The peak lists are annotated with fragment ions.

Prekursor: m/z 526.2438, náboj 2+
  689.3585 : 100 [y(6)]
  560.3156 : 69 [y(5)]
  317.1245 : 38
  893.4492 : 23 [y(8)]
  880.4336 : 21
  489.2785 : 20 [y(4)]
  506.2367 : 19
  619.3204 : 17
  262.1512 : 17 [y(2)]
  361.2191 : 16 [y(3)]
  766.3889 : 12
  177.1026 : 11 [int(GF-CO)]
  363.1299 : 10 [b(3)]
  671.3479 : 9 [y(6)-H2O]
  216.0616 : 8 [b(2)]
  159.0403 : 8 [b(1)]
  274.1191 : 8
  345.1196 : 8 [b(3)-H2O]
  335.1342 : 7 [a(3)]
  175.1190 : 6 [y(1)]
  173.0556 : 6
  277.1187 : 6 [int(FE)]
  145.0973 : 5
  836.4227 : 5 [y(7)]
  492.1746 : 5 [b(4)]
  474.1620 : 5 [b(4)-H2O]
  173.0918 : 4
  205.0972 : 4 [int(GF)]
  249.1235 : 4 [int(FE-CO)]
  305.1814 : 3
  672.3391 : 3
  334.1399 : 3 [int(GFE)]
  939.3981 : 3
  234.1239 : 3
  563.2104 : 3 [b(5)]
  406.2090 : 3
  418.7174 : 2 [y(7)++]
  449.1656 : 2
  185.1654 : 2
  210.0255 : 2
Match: (carb)-DGFEAQVSR
Estimated probability: 0.85
Other possibilities: other (confidence 0.15)
Elemental formula: C43H66N14O17 | Error: +0.0 ppm | Matched intensity: 69% | Bonds covered: 8 of 8 | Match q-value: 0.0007 | Protein: Uncharacterized protein (cbdbA982, A0A916KML8) | Taxon: Dehalococcoides mccartyi

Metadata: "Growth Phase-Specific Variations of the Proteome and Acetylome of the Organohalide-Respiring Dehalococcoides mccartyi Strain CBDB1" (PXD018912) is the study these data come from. This one is from Dehalococcoides mccartyi CBDB1. The study examines how the proteome and the lysine acetylome of the organohalide-respiring bacterium Dehalococcoides mccartyi strain CBDB1 change across growth phases when it grows on 1,2,3-trichlorobenzene. Triplicate cultures were harvested in exponential and stationary phase. A second experiment also covered the inoculum and a control culture without electron acceptor, alongside transcript quantification of reductive dehalogenase genes. Digest: trypsin.